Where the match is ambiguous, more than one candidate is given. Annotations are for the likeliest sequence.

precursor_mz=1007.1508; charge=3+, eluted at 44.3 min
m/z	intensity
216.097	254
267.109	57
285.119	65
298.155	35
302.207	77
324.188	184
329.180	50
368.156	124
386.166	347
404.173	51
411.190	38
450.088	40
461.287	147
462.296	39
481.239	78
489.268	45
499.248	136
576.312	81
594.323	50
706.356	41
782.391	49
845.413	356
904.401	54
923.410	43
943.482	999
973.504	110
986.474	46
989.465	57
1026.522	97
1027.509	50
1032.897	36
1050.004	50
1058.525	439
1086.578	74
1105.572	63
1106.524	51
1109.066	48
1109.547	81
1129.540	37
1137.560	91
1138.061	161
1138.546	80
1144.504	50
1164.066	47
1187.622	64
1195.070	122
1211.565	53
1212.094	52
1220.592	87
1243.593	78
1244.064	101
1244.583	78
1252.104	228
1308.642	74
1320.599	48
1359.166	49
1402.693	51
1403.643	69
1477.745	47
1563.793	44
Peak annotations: 461.287 = y3, 576.312 = y4, 845.413 = y7, 973.504 = y8, 1086.578 = y9, 1187.622 = y10, 594.323 = y10++, 1563.793 = y14, 782.391 = y14++, 1058.525 = y19++, 1109.066 = y20++, 1137.560 = y21++, 1195.070 = y22++, 1252.104 = y23++, 1308.642 = y24++, 1359.166 = y25++, 1402.693 = y26++, 216.097 = b2, 404.173 = b4, 904.401 = b9, 1026.522 = y19-CH4SO++, 1050.004 = y19-NH3++, 1243.593 = y23-NH3++, 285.119 = b3-H2O, 386.166 = b4-H2O, 499.248 = b5-H2O, 329.180 = int(TIN), 1138.061 = y21++ isotope
ID: NTSTINN(deam)GTPQQAQSM(ox)AATIKPGDDWKK (confidence 95%)
PTMs: deamidation on N7 and oxidation on M16; Elemental formula: C126H203N37O47S; Precursor mass error: -1.6 ppm; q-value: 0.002; Protein's organism: Mus musculus

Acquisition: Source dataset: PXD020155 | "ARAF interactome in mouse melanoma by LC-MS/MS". The specimen is from Mus musculus. Sample conditions: strain: NRAS-mutated mouse melanoma cells; material: cultured melanoma cells; medium: HAM F-12 with 10% fetal bovine serum; extract: anti-ARAF immunoprecipitation, on-bead tryptic digest. Digestion was done with trypsin. Instrument: Q Exactive HF-X, HCD.